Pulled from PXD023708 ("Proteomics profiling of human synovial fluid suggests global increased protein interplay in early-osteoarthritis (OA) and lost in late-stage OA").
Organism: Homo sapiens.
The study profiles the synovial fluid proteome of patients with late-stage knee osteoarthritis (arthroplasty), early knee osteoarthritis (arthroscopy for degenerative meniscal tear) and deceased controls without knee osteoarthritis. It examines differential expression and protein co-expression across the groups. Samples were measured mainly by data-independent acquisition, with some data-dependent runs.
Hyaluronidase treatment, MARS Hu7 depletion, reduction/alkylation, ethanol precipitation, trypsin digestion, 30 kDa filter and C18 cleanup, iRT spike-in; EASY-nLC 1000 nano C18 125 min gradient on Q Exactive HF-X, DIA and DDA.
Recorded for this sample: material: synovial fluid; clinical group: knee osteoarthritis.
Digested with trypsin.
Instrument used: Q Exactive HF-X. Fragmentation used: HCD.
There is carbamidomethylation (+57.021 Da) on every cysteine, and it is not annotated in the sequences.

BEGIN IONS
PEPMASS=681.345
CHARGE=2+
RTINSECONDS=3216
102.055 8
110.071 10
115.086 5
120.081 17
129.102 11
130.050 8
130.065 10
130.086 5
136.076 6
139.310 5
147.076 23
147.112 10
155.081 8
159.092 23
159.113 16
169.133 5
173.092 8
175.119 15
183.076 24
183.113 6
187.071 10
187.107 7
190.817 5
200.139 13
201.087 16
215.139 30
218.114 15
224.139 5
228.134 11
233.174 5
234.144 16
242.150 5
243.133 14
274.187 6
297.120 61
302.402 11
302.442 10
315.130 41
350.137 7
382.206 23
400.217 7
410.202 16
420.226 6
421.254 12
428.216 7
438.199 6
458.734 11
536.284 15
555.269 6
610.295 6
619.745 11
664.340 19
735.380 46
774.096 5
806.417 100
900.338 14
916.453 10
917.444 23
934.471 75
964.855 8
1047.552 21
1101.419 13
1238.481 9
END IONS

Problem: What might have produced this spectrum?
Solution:
* EANLQAAQDFVR (firm)

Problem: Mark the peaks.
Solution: y1 175.119, y2 274.187, y3 421.254, y4 536.284, y5 664.340, y6 735.380, y7 806.417, y8 934.471, y9 1047.552, b2 201.087, b3 315.130, b4 428.216, y8-H2O 916.453, y8-NH3 917.444, y8-H2O^2+ 458.734, b2-H2O 183.076, b3-H2O 297.120, b4-H2O 410.202, a1 102.055, a2 173.092, a4 400.217, internal-NL-CO 200.139, internal-NL 228.134, internal-LQ 242.150, immonium F 120.081

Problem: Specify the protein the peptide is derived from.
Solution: Inter-alpha-trypsin inhibitor heavy chain H1 (ITIH1, P19827), residues 349 to 360.